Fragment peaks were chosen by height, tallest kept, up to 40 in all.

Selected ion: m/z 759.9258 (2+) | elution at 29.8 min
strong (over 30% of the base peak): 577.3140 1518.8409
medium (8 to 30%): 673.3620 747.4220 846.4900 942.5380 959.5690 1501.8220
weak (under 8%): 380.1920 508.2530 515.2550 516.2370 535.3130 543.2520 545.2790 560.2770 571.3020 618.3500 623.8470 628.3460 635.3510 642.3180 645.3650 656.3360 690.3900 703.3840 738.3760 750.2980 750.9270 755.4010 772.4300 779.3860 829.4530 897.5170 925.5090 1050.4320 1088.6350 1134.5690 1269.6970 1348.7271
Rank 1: LGNFQLVGIPPAHR [0.99]
Mods: none
Chemical formula: C70H111N21O17
Share of listed intensity explained: 86%
Backbone bonds with an ion: 7 of 13
Species: Periconia digitata
Specificity: one end was not made by the enzyme
Annotation: 543.25 = b5-NH3+; 560.28 = b5+; 577.31 = y5+; 645.37 = a6+; 656.34 = b6-NH3+; 673.36 = b6+; 690.39 = y6+; 703.38 = y13++; 747.42 = y7+; 750.93 = prec-H2O++; 755.40 = b7-NH3+; 772.43 = b7+; 829.45 = b8+; 846.49 = y8+; 925.51 = b9-NH3+; 942.54 = b9+; 959.57 = y9+; 1348.73 = y12+; 1518.84 = prec+

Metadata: The sample analysed here came from Periconia digitata. Recorded for this sample: strain: Y3 (CNCM I-4278); material: mycelium. The protease here was trypsin. Mass spectrometer used: timsTOF Pro.